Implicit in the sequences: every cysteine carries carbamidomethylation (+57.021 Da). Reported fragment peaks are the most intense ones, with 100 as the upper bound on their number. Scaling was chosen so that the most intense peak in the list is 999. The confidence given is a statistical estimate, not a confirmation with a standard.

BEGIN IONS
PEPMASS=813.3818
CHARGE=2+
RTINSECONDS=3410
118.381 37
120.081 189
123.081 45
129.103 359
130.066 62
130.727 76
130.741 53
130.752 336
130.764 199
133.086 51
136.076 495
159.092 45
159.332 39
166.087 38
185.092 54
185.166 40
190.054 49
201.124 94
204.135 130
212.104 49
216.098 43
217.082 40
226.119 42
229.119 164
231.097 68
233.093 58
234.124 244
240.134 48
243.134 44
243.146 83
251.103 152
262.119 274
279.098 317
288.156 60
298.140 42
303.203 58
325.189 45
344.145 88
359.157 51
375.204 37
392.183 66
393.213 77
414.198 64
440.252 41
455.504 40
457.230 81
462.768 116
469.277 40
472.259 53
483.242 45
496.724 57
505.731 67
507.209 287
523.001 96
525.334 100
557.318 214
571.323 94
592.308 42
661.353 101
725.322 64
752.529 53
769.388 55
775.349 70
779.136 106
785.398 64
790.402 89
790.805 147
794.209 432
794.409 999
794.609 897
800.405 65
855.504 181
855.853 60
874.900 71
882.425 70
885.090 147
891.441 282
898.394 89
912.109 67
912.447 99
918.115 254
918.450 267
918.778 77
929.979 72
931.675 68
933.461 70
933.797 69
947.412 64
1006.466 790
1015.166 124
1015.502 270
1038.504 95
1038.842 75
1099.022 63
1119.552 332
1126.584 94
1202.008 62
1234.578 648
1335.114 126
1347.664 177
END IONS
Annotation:
* 1006.47 = y9
* 1234.58 = y11
* 136.08 = Y immonium
* 1119.55 = y10
* 279.10 = b2
* 507.21 = b4
* 891.44 = y8
* 1347.66 = y12
* 251.10 = a2
* 204.14 = y2
* 661.35 = y6
* 790.40 = y7
* 344.15 = internal DID
* 457.23 = internal DIDL
* 392.18 = b3
* 947.41 = b8-H2O
* 303.20 = y3
* 359.16 = internal TEQ
Peptide: YDIDLDTETEQVKG
Certainty: firm, 99%
Runners-up: none found
Calculated mass: 1624.7468 Da
Share of listed intensity explained: 30%
Cleavages seen: 9 of 13
Protein match: Monofunctional C1-tetrahydrofolate synthase, mitochondrial (MTHFD1L, Q6UB35)
Species: Homo sapiens
Order not shown by the fragments: Y1-D2, T9-Q11, K13-G14

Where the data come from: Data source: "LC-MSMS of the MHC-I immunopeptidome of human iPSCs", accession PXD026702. Derived from Homo sapiens. Enzyme field: none; sample not digested. MS instrument: Q Exactive HF.